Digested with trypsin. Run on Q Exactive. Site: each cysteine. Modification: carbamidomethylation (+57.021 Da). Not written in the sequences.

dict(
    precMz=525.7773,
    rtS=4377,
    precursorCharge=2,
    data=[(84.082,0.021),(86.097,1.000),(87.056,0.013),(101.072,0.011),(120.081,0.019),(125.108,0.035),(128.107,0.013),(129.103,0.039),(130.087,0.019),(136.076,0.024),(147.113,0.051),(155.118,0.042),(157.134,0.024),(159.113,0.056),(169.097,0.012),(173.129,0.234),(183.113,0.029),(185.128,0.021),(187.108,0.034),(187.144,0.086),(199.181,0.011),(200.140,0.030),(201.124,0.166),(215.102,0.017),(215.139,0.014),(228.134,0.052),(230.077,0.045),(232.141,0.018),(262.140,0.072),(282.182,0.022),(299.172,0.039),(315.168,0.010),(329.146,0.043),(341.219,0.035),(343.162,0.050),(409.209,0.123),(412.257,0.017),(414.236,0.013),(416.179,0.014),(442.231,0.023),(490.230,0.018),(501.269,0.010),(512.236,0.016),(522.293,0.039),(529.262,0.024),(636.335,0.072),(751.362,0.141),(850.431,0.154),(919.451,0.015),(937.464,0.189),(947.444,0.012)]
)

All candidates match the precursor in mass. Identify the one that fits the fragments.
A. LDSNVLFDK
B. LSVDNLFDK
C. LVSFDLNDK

B; LSVDNLFDK. Matched b and y ions stand at 6 for A, 10 for B and 4 for C.

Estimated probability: 99%
Fragment ions: 147.11 (y1) | 262.14 (y2) | 409.21 (y3) | 522.29 (y4) | 636.34 (y5) | 751.36 (y6) | 850.43 (y7) | 937.46 (y8) | 201.12 (b2) | 529.26 (b5) | 129.10 (y1-H2O) | 130.09 (y1-NH3) | 919.45 (y8-H2O) | 183.11 (b2-H2O) | 282.18 (b3-H2O) | 512.24 (b5-NH3) | 173.13 (a2) | 501.27 (a5) | 159.11 (internal-SV-CO) | 169.10 (internal-SV-H2O) | 187.11 (internal-SV) | 200.14 (internal-NL-CO) | 215.10 (internal-VD) | 228.13 (internal-NL) | 230.08 (internal-DN) | 329.15 (internal-VDN) | 343.16 (internal-DNL) | 416.18 (internal-SVDN) | 442.23 (internal-VDNL) | 490.23 (internal-DNLF) | 84.08 (imm(K-NH3)) | 86.10 (imm(L/I)) | 87.06 (imm(N)) | 120.08 (imm(F))